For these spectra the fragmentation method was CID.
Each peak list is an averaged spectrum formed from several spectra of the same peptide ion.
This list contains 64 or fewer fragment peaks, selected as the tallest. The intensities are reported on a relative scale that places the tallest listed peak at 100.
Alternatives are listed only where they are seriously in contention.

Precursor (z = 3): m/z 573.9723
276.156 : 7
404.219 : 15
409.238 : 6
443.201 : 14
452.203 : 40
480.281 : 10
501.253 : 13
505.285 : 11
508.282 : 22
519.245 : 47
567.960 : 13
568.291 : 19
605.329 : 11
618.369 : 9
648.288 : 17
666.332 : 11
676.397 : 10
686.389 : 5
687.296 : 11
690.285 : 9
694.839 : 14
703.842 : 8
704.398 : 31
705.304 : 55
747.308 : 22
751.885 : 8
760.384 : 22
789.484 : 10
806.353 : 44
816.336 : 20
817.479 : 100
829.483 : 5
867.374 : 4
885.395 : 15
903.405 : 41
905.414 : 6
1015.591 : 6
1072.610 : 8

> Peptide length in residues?
It contains 17 residues.

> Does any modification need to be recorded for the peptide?
Yes, it has deamidation on N13.

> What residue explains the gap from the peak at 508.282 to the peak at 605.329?
A residue mass of 97.053, that of proline (P), matches the observed gap of 97.047.

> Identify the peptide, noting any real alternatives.
* SLIGHPVLPTGEN(deam)GATR, 0.99

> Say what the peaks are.
404.219: y4
409.238: b8++
443.201: y9-H2O++
452.203: y9++
480.281: a5
508.282: b5
519.245: y5
567.960: prec-H2O+++
568.291: prec-NH3+++
605.329: b6
648.288: y6
666.332: y13-H2O++
676.397: a7
686.389: b7-H2O
687.296: y7-H2O
694.839: y14-H2O++
703.842: y14++
704.398: b7
705.304: y7
751.885: y15-NH3++
760.384: y15++
789.484: a8
806.353: y8
817.479: b8
885.395: y9-H2O
903.405: y9
1015.591: b10
1072.610: b11

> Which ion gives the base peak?
m/z 817.479 represents b8, namely the first 8 residues (SLIGHPVL), charge 1+.

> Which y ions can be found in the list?
y4, y5, y6, y7, y8, y9, y14 and y15.